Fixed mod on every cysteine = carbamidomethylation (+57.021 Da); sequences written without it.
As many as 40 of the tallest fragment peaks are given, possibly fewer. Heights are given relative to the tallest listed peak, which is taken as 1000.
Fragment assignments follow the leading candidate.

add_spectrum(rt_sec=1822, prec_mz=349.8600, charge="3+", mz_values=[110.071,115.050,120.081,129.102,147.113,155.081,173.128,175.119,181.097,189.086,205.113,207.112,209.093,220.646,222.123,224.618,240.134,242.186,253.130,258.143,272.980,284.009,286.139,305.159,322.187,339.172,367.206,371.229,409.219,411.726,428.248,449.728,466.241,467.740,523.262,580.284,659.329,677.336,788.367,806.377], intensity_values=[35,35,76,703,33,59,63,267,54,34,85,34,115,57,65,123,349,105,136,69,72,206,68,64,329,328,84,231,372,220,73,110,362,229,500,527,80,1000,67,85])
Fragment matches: 677.336 (y7) | 580.284 (y6) | 523.262 (y5) | 409.219 (y3) | 466.241 (y4) | 240.134 (internal-KE-H2O) | 322.187 (y2) | 339.172 (y7^2) | 175.119 (y1) | 371.229 (b3) | 467.740 (y9^2) | 253.130 (y5-H2O^2) | 224.618 (y4-H2O^2) | 242.186 (b2) | 806.377 (y8) | 205.113 (y3^2) | 659.329 (y7-H2O) | 120.081 (F immonium) | 258.143 (internal-KE) | 788.367 (y8-H2O) | 305.159 (y2-NH3) | 155.081 (internal-PG) | 115.050 (internal-GG)
Peptide call: LKEPGGGSFR, 0.90
Mods: none
Formula: C46H74N14O14
Explained intensity: 73%
Cleavages seen: 9 of 9
Precursor neutral mass: 1046.558 Da
Order not shown by the fragments: none

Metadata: The sample was obtained from Homo sapiens. enzyme=trypsin. Fragmentation type: HCD.